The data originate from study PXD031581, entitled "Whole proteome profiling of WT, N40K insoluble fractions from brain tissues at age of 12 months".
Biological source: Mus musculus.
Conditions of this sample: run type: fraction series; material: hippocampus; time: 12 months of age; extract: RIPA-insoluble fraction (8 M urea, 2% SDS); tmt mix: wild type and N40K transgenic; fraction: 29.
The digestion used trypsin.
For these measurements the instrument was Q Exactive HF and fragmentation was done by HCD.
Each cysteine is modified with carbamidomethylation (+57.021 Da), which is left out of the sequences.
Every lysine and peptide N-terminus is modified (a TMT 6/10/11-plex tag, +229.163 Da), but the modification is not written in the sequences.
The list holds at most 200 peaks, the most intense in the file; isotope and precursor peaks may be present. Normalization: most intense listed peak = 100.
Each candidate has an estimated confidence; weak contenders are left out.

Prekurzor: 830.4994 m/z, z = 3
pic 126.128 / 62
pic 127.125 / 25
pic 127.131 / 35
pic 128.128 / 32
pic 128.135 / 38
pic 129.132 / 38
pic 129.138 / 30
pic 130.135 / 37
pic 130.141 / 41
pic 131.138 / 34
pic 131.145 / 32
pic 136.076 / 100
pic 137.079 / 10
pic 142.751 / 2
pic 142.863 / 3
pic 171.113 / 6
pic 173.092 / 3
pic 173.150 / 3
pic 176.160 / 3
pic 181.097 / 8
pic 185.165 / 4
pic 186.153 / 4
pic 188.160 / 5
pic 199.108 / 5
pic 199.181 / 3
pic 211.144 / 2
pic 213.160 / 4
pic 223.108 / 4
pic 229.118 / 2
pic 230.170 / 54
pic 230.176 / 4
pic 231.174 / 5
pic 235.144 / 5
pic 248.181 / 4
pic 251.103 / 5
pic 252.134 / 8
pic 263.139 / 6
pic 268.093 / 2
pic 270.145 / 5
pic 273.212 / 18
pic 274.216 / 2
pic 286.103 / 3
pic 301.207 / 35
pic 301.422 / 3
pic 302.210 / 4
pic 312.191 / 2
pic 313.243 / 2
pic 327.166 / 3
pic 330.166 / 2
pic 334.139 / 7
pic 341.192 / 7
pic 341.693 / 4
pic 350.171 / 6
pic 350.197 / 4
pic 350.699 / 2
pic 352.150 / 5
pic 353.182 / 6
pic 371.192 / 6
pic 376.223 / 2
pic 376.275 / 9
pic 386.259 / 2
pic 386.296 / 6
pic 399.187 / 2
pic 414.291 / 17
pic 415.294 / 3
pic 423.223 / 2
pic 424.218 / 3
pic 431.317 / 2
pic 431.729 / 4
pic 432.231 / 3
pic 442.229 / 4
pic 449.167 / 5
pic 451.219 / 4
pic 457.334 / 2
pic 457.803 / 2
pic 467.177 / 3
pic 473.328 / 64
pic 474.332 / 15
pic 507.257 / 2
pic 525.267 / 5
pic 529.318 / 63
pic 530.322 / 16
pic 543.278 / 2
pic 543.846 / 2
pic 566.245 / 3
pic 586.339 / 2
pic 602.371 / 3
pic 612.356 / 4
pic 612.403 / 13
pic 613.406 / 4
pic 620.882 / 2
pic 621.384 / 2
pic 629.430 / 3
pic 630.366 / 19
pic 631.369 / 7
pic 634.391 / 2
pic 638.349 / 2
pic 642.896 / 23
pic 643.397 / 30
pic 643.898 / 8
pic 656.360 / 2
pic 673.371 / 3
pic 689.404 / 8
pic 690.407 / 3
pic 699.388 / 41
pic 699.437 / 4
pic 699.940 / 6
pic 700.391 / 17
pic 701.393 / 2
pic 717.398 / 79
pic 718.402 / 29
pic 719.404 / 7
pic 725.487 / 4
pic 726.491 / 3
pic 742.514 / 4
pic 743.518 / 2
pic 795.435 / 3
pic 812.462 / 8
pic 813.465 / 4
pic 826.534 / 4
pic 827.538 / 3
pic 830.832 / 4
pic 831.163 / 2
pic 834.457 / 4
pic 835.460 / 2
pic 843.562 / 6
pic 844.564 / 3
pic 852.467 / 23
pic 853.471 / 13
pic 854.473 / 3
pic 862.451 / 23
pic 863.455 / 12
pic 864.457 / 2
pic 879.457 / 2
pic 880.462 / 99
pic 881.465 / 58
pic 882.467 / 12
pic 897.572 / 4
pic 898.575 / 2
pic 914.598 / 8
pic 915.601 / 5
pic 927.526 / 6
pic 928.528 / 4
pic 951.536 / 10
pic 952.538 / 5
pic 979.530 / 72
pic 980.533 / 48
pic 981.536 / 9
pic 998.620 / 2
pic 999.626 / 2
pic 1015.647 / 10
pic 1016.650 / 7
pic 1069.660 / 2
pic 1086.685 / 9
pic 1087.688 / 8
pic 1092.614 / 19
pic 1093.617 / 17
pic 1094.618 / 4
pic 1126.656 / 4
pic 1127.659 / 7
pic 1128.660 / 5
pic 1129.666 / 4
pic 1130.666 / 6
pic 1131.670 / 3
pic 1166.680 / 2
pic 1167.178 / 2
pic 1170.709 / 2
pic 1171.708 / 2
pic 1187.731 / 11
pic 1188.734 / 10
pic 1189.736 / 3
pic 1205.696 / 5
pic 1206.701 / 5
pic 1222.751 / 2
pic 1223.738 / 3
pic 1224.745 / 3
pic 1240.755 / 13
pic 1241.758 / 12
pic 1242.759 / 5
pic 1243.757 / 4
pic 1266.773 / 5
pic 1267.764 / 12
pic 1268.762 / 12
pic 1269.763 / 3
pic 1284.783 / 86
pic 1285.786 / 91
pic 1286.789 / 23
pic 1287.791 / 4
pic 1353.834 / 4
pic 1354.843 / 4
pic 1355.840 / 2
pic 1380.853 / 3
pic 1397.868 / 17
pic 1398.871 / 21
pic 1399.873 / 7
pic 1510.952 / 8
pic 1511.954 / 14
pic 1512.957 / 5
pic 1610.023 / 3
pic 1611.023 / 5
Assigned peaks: 126.128 is reporter ion, 127.125 is reporter ion, 127.131 is reporter ion, 128.128 is reporter ion, 128.135 is reporter ion, 129.132 is reporter ion, 129.138 is reporter ion, 130.135 is reporter ion, 130.141 is reporter ion, 131.138 is reporter ion, 131.145 is reporter ion, 136.076 is imm Y, 137.079 is imm Y isotope, 171.113 is int. PT-CO, 173.092 is int. TA, 181.097 is int. PT-H2O, 185.165 is int. VI-CO, 199.108 is int. PT, 211.144 is int. LP, 213.160 is int. VI, 223.108 is int. SY-CO, 229.118 is int. LD, 230.170 is tag ion, 231.174 is tag ion isotope, 235.144 is int. YV-CO, 251.103 is int. SY, 252.134 is int. PTA-H2O, 263.139 is int. YV, 270.145 is int. PTA, 273.212 is a1, 274.216 is a1 isotope, 301.207 is b1, 302.210 is b1 isotope, 312.191 is int. LPT, 330.166 is int. LDT, 334.139 is int. TSY-H2O, 350.171 is int. SYV, 352.150 is int. TSY, 371.192 is int. PTAT, 376.223 is int. YVI, 376.275 is y1, 386.296 is a2, 414.291 is b2, 415.294 is b2 isotope, 442.229 is int. PTATA, 451.219 is int. TSYV, 457.803 is y6^2, 467.177 is int. DTSY, 473.328 is y2, 474.332 is y2 isotope, 529.318 is b3, 530.322 is b3 isotope, 543.278 is int. PTATAT, 543.846 is y8^2, 602.371 is a4, 612.356 is b4-H2O, 612.403 is y3-NH3, 613.406 is y3-NH3 isotope, 629.430 is y3, 630.366 is b4, 631.369 is b4 isotope, 642.896 is y10^2, 643.397 is y10^2 isotope, 643.898 is y10^2 2nd isotope, 689.404 is a5, 690.407 is a5 isotope, 699.388 is b5-H2O, 699.437 is y11^2, 699.940 is y11^2 isotope, 700.391 is b5-H2O isotope, 701.393 is b5-H2O 2nd isotope, 717.398 is b5, 718.402 is b5 isotope, 719.404 is b5 2nd isotope, 725.487 is y4-NH3, 726.491 is y4-NH3 isotope, 742.514 is y4, 743.518 is y4 isotope, 826.534 is y5-NH3, 827.538 is y5-NH3 isotope, 843.562 is y5, 844.564 is y5 isotope, 852.467 is a6, 853.471 is a6 isotope, 854.473 is a6 2nd isotope, 862.451 is b6-H2O, 863.455 is b6-H2O isotope, 864.457 is b6-H2O 2nd isotope, 880.462 is b6, 881.465 is b6 isotope, 882.467 is b6 2nd isotope, 897.572 is y6-NH3, 898.575 is y6-NH3 isotope, 914.598 is y6, 915.601 is y6 isotope, 951.536 is a7, 952.538 is a7 isotope, 979.530 is b7, 980.533 is b7 isotope, 981.536 is b7 2nd isotope, 998.620 is y7-NH3, 999.626 is y7-NH3 isotope, 1015.647 is y7, 1016.650 is y7 isotope, 1069.660 is y8-NH3, 1086.685 is y8, 1087.688 is y8 isotope, 1092.614 is b8, 1093.617 is b8 isotope, 1094.618 is b8 2nd isotope, 1170.709 is y9-NH3, 1171.708 is y9-NH3 isotope, 1187.731 is y9, 1188.734 is y9 isotope, 1189.736 is y9 2nd isotope, 1205.696 is b9, 1206.701 is b9 isotope, 1266.773 is y10-H2O, 1267.764 is y10-NH3, 1268.762 is y10-NH3 isotope, 1269.763 is y10-NH3 2nd isotope, 1284.783 is y10, 1285.786 is y10 isotope, 1286.789 is y10 2nd isotope, 1287.791 is y10 3rd isotope, 1380.853 is y11-NH3, 1397.868 is y11, 1398.871 is y11 isotope, 1399.873 is y11 2nd isotope, 1510.952 is y12, 1511.954 is y12 isotope, 1512.957 is y12 2nd isotope, 1610.023 is y13, 1611.023 is y13 isotope
Possible sequences:
1. ALDTSYVILPTATATLRPK, 99%
Intensity explained: 90%
Backbone bonds with an ion: 18 of 18
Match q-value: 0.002
Protein match: Adhesion G protein-coupled receptor B1 (Adgrb1, Q3UHD1)
Taxon: Mus musculus